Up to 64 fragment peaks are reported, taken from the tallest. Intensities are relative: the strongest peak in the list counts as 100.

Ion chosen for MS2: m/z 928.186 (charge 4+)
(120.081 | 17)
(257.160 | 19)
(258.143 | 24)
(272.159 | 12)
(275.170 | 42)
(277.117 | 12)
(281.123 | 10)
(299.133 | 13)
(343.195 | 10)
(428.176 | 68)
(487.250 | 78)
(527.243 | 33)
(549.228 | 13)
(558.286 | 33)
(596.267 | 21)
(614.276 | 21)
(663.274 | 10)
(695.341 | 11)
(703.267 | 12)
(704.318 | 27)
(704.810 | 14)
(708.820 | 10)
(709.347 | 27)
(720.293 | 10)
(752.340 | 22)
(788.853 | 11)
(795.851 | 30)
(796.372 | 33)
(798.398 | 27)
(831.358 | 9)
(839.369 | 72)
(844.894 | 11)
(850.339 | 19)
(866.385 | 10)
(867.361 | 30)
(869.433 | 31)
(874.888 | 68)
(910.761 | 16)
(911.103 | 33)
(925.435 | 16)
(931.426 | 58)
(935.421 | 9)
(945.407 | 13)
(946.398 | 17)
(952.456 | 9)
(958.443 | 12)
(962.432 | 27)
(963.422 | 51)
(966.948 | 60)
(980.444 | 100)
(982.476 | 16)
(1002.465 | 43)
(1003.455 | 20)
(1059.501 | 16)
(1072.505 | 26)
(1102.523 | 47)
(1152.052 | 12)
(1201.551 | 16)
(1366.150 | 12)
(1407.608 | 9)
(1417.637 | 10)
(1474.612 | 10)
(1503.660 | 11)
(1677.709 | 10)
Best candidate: FESGQNGFIPSNEVSLAAIASSSNTEFETHAPDQK (99%)
Intensity explained: 79% | Cleavages seen: 23 of 34 | Protein: Partitioning defective 6 homolog beta (PARD6B, Q9BYG5) | Order not fixed by the main ion series: F1-E2, S3-Q5, P10-E13, S15-L16, N24-T25, E28-T29, P32-D33, Q34-K35
Ions assigned:
275.170 y2
487.250 y4
558.286 y5
695.341 y6
925.435 y8
1072.505 y9
1201.551 y10
708.820 y12++
1503.660 y13
752.340 y13++
795.851 y14++
1677.709 y15
839.369 y15++
874.888 y16++
931.426 y17++
966.948 y18++
1002.465 y19++
1102.523 y21++
1152.052 y22++
910.761 y26+++
277.117 b2
549.228 b5
663.274 b6
720.293 b7
867.361 b8
980.444 b9
1407.608 b13
257.160 y2-H2O
258.143 y2-NH3
866.385 y16-NH3++
958.443 y18-NH3++
703.267 b7-NH3
850.339 b8-NH3
962.432 b9-H2O
963.422 b9-NH3
272.159 SLA internal
281.123 PSN-H2O internal
299.133 PSN internal
343.195 SLAA internal
428.176 PSNE internal
527.243 PSNEV internal
614.276 PSNEVS internal
120.081 imm(F)
911.103 y26+++ 13C

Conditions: The sample material stems from Homo sapiens. Note that fragmentation was by HCD.